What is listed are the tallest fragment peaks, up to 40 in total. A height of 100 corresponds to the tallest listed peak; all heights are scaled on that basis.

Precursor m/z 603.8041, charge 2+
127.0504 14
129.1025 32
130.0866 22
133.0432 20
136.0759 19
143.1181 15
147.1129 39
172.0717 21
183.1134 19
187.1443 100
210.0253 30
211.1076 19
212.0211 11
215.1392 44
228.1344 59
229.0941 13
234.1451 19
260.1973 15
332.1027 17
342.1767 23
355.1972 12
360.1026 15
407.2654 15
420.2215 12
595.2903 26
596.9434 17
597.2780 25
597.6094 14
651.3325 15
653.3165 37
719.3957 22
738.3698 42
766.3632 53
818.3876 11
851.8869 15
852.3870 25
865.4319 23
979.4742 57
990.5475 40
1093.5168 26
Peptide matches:
#1 INNVDDEFLK (0.99)
Modified residues: none | Error: +0.7 ppm | Intensity explained: 42% | Bonds covered: 8 of 9 | Organism: Dictyostelium discoideum | Order not shown by the fragments: D6-E7
Ion assignments: {"b2": 228.1344, "y8": 979.4742, "y6": 766.3632, "y1": 147.1129, "y1-H2O": 129.1025, "y9": 1093.5168, "precursor-NH3^2": 595.2903, "y7": 865.4319, "b3": 342.1767, "y1-NH3": 130.0866, "b2-NH3": 211.1076, "y2": 260.1973, "y3": 407.2654, "y5": 651.3325, "int. DDE": 360.1026}

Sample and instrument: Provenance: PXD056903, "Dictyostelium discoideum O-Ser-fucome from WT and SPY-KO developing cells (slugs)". The sample derives from Dictyostelium discoideum. Recorded for this sample: strain: AX3; genotype: wild type; treatment: immunoprecipitation with anti-O-Ser-fucose antibody; extract: anti-FOS immunoprecipitate. Digestion was done with trypsin. Instrument: Q Exactive Plus (fragmentation by HCD).